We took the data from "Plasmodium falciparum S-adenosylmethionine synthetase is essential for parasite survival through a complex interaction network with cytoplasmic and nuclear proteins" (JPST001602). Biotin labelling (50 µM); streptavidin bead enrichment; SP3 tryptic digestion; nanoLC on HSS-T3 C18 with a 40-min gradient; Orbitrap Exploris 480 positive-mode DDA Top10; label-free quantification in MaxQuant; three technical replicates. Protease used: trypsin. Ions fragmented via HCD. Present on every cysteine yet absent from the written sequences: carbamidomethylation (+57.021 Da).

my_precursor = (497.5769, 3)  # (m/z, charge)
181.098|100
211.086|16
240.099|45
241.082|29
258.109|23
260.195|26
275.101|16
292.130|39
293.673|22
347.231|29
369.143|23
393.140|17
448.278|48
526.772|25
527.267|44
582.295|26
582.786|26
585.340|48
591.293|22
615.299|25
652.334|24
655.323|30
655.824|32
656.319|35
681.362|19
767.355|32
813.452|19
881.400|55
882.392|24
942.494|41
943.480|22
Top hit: YQEQEDIHTSIK - 0.99
Formula: C64H99N17O24
Matched intensity: 50%
Observed mass: 1489.709 Da
Peak annotations: y2 (260.195), y3 (347.231), y4 (448.278), y5 (585.340), y7 (813.452), y8 (942.494), b2 (292.130), y9-H2O²⁺ (526.772), y9-NH3²⁺ (527.267), y10-H2O²⁺ (591.293), y11-H2O²⁺ (655.323), y11-NH3²⁺ (655.824), b2-NH3 (275.101), int. QE-H2O (240.099), int. QE (258.109)